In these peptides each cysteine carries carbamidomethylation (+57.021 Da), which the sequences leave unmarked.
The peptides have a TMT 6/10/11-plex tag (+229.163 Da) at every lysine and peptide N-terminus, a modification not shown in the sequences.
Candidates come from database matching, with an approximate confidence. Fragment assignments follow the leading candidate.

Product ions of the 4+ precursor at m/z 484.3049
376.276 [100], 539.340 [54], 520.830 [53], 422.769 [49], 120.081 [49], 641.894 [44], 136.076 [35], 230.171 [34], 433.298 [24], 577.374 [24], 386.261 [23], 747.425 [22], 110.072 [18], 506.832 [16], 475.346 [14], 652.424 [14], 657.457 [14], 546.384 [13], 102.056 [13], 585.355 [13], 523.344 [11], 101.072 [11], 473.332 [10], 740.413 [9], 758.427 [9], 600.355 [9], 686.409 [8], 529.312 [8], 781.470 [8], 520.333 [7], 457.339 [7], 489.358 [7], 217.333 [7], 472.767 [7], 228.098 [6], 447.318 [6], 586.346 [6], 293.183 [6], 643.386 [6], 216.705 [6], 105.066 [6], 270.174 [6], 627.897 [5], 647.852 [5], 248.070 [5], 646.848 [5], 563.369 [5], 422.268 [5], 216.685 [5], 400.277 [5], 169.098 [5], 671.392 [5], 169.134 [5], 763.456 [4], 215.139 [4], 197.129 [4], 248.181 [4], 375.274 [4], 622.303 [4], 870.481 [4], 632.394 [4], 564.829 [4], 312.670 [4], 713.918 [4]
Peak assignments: y1 (376.28) | y2 (539.34) | y2++ (270.17) | y3 (652.42) | y4 (781.47) | b4++ (422.77) | b6++ (520.83) | b7++ (577.37) | b8++ (641.89) | y4-H2O (763.46) | internal PV-CO (169.13) | internal PV (197.13) | Imm-E (102.06) | Imm-Y (136.08) | cleaved tag (230.17)
Proposed sequence: DAAKPVIELYK
Assignment confidence: confident, 99%
Close rivals: n/a
Mods: only the fixed ones | Calculated monoisotopic mass: 1933.1857 Da | Bond coverage: 6 of 10 | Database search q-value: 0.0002 | Organism: Rattus norvegicus | Order not fixed by the main ion series: D1-K4, P5-V6

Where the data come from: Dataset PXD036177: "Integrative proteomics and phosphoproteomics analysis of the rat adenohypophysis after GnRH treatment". Source species: Rattus norvegicus. Conditions of this sample: material: adenohypophysis; multiplexed conditions: negative control and GnRH (gonadorelin) treated. Digestion protease: trypsin. Spectra were acquired by HCD fragmentation; the instrument was Q Exactive HF.